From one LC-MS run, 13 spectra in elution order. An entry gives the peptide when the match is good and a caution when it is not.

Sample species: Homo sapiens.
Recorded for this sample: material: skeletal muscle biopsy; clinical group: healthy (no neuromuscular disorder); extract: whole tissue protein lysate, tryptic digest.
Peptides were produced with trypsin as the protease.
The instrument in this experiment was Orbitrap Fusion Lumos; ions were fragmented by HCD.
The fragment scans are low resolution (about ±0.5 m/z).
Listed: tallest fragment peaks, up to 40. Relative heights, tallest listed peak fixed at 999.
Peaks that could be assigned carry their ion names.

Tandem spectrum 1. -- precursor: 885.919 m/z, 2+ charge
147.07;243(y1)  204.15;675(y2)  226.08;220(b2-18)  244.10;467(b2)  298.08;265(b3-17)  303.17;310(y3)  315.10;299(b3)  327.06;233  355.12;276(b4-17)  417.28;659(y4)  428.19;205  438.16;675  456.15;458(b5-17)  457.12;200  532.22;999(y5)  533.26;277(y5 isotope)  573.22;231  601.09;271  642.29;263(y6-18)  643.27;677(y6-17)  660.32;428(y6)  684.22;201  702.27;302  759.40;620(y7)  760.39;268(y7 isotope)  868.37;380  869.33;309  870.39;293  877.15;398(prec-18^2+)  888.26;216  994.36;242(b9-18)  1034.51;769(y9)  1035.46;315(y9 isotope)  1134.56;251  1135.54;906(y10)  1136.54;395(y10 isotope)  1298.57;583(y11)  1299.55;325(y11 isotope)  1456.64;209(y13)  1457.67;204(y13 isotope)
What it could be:
1) QDAGTYTFQVQN[Deamidated]NVGK (95%)
Molecular formula: C76H115N21O28 | Intensity explained: 76% | Residues the ladder does not order: Q1-D2, G4-T5, F8-Q9

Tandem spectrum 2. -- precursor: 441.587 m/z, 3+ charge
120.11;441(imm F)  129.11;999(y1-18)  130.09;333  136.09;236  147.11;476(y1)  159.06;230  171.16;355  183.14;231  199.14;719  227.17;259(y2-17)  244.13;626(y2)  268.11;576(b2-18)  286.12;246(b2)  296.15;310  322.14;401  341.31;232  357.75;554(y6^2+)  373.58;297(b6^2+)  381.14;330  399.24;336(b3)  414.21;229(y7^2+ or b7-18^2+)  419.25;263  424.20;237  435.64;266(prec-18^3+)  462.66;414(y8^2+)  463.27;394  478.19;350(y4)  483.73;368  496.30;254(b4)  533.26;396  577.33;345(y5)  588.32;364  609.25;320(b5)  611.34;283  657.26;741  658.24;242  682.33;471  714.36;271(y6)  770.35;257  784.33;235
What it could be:
1) [Formyl]-EKIPLHVFSPK (90%)
Molecular formula: C63H99N15O16 | Intensity explained: 49% | Residues the ladder does not order: E1-K2, F8-S9

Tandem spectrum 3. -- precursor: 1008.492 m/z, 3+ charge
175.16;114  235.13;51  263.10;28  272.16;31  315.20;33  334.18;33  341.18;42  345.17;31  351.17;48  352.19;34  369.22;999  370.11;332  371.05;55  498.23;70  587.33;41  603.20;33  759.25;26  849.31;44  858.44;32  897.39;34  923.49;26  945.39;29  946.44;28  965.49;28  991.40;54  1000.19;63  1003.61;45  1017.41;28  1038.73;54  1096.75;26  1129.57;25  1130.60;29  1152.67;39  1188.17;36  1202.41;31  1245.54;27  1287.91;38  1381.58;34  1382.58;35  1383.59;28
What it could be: no peptide assigned

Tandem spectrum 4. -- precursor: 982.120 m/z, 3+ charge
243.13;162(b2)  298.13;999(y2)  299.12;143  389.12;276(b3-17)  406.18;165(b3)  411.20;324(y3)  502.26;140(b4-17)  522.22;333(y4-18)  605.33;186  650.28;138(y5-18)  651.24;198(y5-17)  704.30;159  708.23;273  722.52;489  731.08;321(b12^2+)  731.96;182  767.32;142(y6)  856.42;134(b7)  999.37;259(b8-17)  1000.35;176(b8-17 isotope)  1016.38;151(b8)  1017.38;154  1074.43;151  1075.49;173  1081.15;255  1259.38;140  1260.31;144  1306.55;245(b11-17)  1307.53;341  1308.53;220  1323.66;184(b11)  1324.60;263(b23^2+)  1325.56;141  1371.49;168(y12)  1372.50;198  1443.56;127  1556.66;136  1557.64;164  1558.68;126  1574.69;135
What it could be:
1) QNYLAEHC[Carbamidomethyl]PPLHIP[Oxidation]GSMSEVQELC[Trioxidation]K (35%)
2) QNYLAEHC[Carbamidomethyl]PPLHIPGSM[Oxidation]SEVQELC[Trioxidation]K (5%)
3) something unlisted (60%)

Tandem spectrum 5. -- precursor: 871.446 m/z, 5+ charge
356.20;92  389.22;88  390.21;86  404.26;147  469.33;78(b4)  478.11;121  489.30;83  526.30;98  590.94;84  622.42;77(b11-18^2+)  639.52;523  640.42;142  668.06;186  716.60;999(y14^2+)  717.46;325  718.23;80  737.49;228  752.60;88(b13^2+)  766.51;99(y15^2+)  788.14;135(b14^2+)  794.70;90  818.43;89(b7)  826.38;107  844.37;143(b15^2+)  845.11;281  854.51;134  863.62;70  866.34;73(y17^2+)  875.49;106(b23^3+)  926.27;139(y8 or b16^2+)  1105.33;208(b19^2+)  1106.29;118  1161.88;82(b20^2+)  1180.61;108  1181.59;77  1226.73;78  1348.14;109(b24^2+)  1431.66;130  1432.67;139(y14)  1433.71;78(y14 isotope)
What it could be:
1) RLQAVHLEGEKEIAIYQDDLEGDAQVPGPPTGVHAS[Formyl]EISR (15%)
2) RLQAVHLEGEKEIAIYQDDLEGDAQVPGPPTGVHASEIS[Formyl]R (15%)
3) RLQAVHLEGEKEIAIYQDDLEGDAQVPGPPT[Formyl]GVHASEISR (10%)
4) something unlisted (60%)

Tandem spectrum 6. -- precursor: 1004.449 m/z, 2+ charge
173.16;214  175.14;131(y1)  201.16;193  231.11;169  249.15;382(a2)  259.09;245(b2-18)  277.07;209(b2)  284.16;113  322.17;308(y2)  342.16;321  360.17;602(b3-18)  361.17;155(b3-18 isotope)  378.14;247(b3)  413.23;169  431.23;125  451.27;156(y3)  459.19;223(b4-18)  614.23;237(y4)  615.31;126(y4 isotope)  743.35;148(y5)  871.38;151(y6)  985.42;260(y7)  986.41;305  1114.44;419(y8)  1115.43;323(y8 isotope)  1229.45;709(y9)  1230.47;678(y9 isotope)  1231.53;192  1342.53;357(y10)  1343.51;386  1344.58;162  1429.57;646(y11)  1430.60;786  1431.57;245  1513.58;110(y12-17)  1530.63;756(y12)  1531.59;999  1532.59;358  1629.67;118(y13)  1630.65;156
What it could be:
1) EFTVTSLDENQEYEFR at M+1 (60%)
2) EFTVTSLDEN[Deamidated]QEYEFR (20%)
3) something unlisted (20%)

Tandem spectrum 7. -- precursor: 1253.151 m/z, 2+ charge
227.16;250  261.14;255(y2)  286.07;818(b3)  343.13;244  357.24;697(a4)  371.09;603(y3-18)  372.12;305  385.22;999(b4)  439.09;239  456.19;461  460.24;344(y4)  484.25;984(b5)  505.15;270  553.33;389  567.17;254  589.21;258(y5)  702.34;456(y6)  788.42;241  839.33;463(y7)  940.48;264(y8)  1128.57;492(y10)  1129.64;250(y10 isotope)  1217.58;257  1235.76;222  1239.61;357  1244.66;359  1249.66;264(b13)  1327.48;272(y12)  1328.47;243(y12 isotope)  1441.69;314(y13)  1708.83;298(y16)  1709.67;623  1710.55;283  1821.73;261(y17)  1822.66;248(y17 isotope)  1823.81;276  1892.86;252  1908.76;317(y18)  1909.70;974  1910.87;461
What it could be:
1) IGDVVLSID[Dehydrated]GINAQGMTHLEAQNK (70%)
2) IGDVVLS[Dehydrated]IDGINAQGMTHLEAQNK (15%)
3) something unlisted (15%)

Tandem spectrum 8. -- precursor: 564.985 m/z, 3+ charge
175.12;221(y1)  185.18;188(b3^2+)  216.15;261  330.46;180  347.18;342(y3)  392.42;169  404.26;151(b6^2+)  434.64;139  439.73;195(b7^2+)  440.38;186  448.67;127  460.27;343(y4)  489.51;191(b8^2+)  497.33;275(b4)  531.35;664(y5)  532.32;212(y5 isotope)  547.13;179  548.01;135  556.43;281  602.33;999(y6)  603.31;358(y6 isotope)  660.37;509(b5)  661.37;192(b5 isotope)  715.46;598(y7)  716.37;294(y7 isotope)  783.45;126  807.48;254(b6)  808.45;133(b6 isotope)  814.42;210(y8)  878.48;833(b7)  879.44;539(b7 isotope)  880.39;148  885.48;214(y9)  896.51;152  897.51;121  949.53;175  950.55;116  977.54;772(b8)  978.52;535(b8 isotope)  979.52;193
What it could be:
1) RVIQYFAVIAAIGDR at M+1 (70%)
2) RVIQ[Deamidated]YFAVIAAIGDR (10%)
3) something unlisted (20%)

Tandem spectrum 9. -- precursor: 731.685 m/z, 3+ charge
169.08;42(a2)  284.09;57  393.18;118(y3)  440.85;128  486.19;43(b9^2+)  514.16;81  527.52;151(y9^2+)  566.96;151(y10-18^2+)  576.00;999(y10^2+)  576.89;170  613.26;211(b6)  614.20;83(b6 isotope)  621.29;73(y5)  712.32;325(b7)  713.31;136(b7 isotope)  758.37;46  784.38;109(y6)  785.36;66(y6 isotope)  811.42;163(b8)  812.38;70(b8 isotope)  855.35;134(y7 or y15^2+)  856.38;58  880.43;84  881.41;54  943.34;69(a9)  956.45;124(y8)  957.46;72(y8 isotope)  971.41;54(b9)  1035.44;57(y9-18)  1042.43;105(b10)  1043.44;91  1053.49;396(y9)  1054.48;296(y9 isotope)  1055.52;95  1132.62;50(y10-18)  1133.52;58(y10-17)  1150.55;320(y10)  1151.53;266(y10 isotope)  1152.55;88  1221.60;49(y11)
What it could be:
1) VPADTEVVC[Carbamidomethyl]APPTAYIDFAR at M+1 (85%)
2) something unlisted (15%)
Molecular formula: C98H150N24O31S | Intensity explained: 83% | Residues the ladder does not order: V1-E6, T13-A14, I16-D17, F18-R20

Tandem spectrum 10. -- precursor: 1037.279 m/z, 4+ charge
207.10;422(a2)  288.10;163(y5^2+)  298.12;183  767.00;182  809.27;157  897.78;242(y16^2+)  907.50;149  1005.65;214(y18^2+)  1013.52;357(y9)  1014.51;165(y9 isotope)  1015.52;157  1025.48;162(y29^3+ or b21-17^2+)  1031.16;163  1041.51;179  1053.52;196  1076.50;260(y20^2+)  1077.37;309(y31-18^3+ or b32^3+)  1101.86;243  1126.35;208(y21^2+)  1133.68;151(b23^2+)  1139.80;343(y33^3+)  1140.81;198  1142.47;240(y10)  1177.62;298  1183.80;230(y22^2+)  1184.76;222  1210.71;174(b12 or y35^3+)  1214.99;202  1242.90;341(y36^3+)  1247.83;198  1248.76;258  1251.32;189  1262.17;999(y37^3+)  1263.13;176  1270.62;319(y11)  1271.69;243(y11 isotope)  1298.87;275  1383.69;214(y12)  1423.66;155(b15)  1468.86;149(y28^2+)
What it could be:
1) SFQGPVLIGSSHGGVN[Deamidated]IEDVAAESPEAIIKEPIDIEEGIK (50%)
2) SFQ[Deamidated]GPVLIGSSHGGVNIEDVAAESPEAIIKEPIDIEEGIK (15%)
3) SFQGPVLIGSSHGGVNIEDVAAESPEAIIKEPIDIEEGIK at M+1 (10%)
4) something unlisted (25%)

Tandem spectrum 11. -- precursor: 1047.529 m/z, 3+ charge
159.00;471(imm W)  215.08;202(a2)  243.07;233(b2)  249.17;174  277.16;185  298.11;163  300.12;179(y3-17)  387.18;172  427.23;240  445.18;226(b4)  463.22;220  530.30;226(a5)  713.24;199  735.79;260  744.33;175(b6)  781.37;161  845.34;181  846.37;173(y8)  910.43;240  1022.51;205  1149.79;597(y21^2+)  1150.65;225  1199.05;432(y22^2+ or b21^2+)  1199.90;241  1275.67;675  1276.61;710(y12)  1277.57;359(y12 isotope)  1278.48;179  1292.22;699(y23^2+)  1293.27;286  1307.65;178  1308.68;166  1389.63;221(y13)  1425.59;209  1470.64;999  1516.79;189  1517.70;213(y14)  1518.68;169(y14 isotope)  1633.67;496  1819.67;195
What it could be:
1) LEDSLWVSLTDQHVQLPMAMTAEN[Deamidated]LAVK (60%)
2) LEDSLWVSLTDQ[Deamidated]HVQLPMAMTAENLAVK (10%)
3) LEDSLWVSLTDQHVQ[Deamidated]LPMAMTAENLAVK (10%)
4) something unlisted (20%)

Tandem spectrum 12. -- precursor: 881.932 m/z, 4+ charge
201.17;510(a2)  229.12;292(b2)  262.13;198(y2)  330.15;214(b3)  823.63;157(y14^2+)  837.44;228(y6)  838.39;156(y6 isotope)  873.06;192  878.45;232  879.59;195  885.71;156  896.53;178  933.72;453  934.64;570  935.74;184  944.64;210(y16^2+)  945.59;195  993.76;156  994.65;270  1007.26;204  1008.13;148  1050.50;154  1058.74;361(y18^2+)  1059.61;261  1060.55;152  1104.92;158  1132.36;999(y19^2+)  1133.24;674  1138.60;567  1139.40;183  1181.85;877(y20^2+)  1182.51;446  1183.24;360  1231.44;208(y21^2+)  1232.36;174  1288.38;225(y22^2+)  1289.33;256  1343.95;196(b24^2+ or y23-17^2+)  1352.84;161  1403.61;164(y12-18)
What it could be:
1) DLTC[Carbamidomethyl]TETQNVVFEVELSHSGIDVLWNFKDK at M+1 (80%)
2) something unlisted (20%)

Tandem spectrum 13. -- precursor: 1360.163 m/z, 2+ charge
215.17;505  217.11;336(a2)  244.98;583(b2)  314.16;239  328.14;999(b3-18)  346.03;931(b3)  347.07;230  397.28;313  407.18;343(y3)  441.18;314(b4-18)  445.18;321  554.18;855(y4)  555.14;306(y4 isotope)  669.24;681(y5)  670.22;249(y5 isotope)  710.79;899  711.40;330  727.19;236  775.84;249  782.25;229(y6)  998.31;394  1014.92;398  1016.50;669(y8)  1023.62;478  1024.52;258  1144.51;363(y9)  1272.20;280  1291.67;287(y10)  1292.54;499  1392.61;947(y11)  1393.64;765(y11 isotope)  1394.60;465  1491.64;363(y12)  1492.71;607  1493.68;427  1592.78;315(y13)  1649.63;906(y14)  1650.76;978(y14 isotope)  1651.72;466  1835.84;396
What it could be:
1) IMTLVDPN[Deamidated]GQGTVTFQSFIDFMTR (50%)
2) IMTLVDPNGQGTVTFQSFIDFMTR at M+1 (30%)
3) IMTLVDPNGQ[Deamidated]GTVTFQSFIDFMTR (15%)